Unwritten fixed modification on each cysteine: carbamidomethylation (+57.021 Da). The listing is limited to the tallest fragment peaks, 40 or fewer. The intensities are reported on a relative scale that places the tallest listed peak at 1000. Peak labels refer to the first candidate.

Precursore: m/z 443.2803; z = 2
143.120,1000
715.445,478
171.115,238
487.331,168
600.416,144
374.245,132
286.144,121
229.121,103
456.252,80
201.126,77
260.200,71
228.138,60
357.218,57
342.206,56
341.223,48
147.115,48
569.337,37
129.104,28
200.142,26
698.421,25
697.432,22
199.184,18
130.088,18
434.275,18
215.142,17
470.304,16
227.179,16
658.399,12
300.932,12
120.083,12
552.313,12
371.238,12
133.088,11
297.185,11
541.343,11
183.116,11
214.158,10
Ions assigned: y(1)-H2O = 129.104, y(1)-NH3 = 130.088, a(2) = 143.120, y(1) = 147.115, b(2) = 171.115, internal LL-CO = 199.184, internal LN-CO = 200.142, internal LD-CO = 201.126, internal LL = 227.179, internal LN = 228.138, internal LD = 229.121, y(2) = 260.200, b(3) = 286.144, internal LLN = 341.223, internal LDL = 342.206, y(3)-NH3 = 357.218, y(3) = 374.245, parent-H2O(2+) = 434.275, internal DLLN = 456.252, y(4)-NH3 = 470.304, y(4) = 487.331, y(5) = 600.416, y(6)-H2O = 697.432, y(6)-NH3 = 698.421, y(6) = 715.445
Best candidate: GLDLLNLK, 0.99
Molecular formula: C40H72N10O12; Theoretical neutral mass: 884.5331 Da; Precursor error: +14.6 ppm; Intensity explained: 95%; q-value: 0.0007; Source protein: Pyrophosphatase PpaX (CKN69_00450, A0A2R7ZYN5); Location: 115-122; Taxon: Carnobacterium divergens; Precursor neutral mass: 884.546 Da; Order not shown by the fragments: G1-L2

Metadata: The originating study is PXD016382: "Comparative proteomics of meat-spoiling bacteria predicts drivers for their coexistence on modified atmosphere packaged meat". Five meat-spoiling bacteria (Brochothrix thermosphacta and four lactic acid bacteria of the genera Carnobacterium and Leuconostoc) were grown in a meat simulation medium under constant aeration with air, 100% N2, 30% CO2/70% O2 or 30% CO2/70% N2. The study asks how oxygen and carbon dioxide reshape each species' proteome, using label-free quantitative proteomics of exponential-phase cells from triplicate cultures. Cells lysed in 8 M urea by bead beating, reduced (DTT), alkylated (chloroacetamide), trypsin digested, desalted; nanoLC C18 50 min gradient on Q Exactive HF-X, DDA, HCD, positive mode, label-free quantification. The sample: material: bacterial cells; medium: meat simulation medium; time: exponential growth phase. Digestion of the proteins employed trypsin. The peptide ions were fragmented by HCD; the mass spectrometer was Q Exactive HF-X.